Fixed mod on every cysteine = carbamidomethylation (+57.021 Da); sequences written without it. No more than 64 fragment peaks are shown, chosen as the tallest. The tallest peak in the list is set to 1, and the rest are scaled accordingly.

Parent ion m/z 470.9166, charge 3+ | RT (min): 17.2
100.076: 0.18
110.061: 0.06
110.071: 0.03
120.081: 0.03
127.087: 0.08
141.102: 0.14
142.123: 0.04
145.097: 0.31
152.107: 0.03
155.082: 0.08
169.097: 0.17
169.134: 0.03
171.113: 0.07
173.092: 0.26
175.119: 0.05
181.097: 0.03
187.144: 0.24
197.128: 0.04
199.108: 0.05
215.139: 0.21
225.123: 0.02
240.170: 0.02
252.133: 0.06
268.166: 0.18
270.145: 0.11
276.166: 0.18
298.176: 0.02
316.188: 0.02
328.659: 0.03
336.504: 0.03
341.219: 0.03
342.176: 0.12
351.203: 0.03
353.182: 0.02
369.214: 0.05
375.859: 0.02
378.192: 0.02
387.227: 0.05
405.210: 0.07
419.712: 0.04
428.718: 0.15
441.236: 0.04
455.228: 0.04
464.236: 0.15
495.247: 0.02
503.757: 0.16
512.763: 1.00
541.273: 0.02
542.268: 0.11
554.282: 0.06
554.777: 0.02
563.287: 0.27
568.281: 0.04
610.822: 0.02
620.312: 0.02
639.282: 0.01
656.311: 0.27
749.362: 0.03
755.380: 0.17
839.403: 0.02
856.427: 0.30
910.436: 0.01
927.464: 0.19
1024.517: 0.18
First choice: ATLTPATVNHETR
How sure: secure
Formula: C59H99N19O21 | Monoisotopic mass: 1409.7263 Da | Error: +1.2 ppm | Species: Photorhabdus laumondii | Measured neutral mass: 1409.728 Da
Identified fragments:
100.076: 0.18 = none
110.061: 0.06 = none
110.071: 0.03 = imm(H)
120.081: 0.03 = none
127.087: 0.08 = none
141.102: 0.14 = PA-28 internal
142.123: 0.04 = none
145.097: 0.31 = a2
152.107: 0.03 = none
155.082: 0.08 = b2-18
169.097: 0.17 = PA internal
169.134: 0.03 = none
171.113: 0.07 = TP-28 internal
173.092: 0.26 = b2
175.119: 0.05 = y1
181.097: 0.03 = TP-18 internal
187.144: 0.24 = TL-28 internal
197.128: 0.04 = TL-18 internal
199.108: 0.05 = TP internal
215.139: 0.21 = TL internal
225.123: 0.02 = none
240.170: 0.02 = none
252.133: 0.06 = TPA-18 internal
268.166: 0.18 = b3-18
270.145: 0.11 = TPA internal
276.166: 0.18 = y2
298.176: 0.02 = TLT-18 internal
316.188: 0.02 = TLT internal
328.659: 0.03 = y5(2+)
336.504: 0.03 = none
341.219: 0.03 = none
342.176: 0.12 = none
351.203: 0.03 = none
353.182: 0.02 = none
369.214: 0.05 = b4-18
375.859: 0.02 = y10(3+)
378.192: 0.02 = y6(2+)
387.227: 0.05 = b4
405.210: 0.07 = y3
419.712: 0.04 = y7-18(2+)
428.718: 0.15 = y7(2+)
441.236: 0.04 = none
455.228: 0.04 = y8-18(2+)
464.236: 0.15 = y8(2+)
495.247: 0.02 = none
503.757: 0.16 = none
512.763: 1.00 = y9(2+)
541.273: 0.02 = none
542.268: 0.11 = y4
554.282: 0.06 = y10-18(2+)
554.777: 0.02 = y10-17(2+)
563.287: 0.27 = y10(2+)
568.281: 0.04 = none
610.822: 0.02 = y11-18(2+)
620.312: 0.02 = PATVNH internal
639.282: 0.01 = y5-17
656.311: 0.27 = y5
749.362: 0.03 = none
755.380: 0.17 = y6
839.403: 0.02 = y7-17
856.427: 0.30 = y7
910.436: 0.01 = y8-17
927.464: 0.19 = y8
1024.517: 0.18 = y9

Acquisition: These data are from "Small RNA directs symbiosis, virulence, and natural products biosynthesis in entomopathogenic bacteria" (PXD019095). Organism(s): Photorhabdus laumondii. Cell pellets lysed in deoxycholate buffer, reduced with TCEP, alkylated with chloroacetamide, trypsin digested, desalted on C18 spin columns; nanoLC C18 30 min gradient on Q Exactive Plus, label-free quantification. The digest was prepared with trypsin.